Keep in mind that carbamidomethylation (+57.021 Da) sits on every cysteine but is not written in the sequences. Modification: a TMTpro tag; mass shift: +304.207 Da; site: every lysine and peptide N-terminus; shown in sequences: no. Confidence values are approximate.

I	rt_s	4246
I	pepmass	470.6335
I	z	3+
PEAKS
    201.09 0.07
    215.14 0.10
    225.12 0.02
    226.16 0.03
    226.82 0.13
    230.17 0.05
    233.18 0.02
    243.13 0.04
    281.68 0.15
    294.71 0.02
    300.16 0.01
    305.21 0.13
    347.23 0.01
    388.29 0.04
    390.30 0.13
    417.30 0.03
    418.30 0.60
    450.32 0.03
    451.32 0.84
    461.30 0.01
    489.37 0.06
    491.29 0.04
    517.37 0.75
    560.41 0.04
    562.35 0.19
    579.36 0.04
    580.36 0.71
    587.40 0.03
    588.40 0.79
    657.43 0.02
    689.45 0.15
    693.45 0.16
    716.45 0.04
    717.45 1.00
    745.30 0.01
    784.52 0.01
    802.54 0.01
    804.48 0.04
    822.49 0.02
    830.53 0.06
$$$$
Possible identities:
1. LVAELEK (secure, 99%)
Mods: only the fixed ones
Error: +0.0 ppm
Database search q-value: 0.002
Source protein: Uncharacterized protein (Bd2212, Q6ML11)
Neutral mass: 1408.879 Da
Annotated peaks: [(451.32, "y1"), (226.16, "y1 2+"), (580.36, "y2"), (693.45, "y3"), (347.23, "y3 2+"), (822.49, "y4"), (418.30, "b1"), (517.37, "b2"), (588.40, "b3"), (717.45, "b4"), (830.53, "b5"), (562.35, "y2-H2O"), (281.68, "y2-H2O 2+"), (804.48, "y4-H2O"), (390.30, "a1"), (489.37, "a2"), (560.41, "a3"), (689.45, "a4"), (802.54, "a5"), (201.09, "internal AE"), (215.14, "internal EL-CO"), (225.12, "internal EL-H2O"), (243.13, "internal EL"), (300.16, "internal VAE"), (305.21, "tag ion")]

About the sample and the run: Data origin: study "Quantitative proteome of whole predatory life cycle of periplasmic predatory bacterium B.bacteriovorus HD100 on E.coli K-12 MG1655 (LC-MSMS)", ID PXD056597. The biological source of the sample is Bdellovibrio bacteriovorus HD100. Sample conditions: strain: HD100 and K-12 MG1655; material: cell pellet; genotype: wild type; medium: Ca/HEPES buffer. Digestion protease: trypsin. Measured on Orbitrap Fusion Lumos.